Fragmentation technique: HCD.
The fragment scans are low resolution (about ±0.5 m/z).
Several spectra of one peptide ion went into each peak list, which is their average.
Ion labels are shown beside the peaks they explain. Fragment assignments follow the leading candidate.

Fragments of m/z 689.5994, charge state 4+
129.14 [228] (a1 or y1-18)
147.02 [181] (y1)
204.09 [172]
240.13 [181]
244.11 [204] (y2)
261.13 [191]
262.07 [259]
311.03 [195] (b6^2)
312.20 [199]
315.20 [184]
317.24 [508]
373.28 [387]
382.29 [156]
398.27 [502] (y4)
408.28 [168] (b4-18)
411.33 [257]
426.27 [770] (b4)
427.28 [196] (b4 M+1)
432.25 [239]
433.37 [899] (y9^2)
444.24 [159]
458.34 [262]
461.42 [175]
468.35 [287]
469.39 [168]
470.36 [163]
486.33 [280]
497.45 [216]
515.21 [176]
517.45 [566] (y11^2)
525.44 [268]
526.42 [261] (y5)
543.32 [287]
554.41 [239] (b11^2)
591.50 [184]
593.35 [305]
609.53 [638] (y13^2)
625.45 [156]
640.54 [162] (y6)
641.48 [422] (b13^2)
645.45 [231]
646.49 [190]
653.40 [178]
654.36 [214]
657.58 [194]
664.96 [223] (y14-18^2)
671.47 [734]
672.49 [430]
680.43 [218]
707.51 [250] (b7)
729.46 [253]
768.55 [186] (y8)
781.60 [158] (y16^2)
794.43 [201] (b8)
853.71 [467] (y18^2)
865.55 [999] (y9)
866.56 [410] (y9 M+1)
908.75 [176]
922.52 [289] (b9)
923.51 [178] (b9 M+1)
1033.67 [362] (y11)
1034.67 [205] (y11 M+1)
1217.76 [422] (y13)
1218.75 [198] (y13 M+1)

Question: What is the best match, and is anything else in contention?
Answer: RPATPPSSQQGSSQEPSPAPGANKPGPK
Est. probability: 0.99

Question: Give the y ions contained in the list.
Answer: y1, y2, y4, y5, y6, y8, y9, y11, y13, y16 and y18.

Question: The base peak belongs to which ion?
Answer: m/z 865.55: y9, the last 9 residues (PGANKPGPK), charge 1+.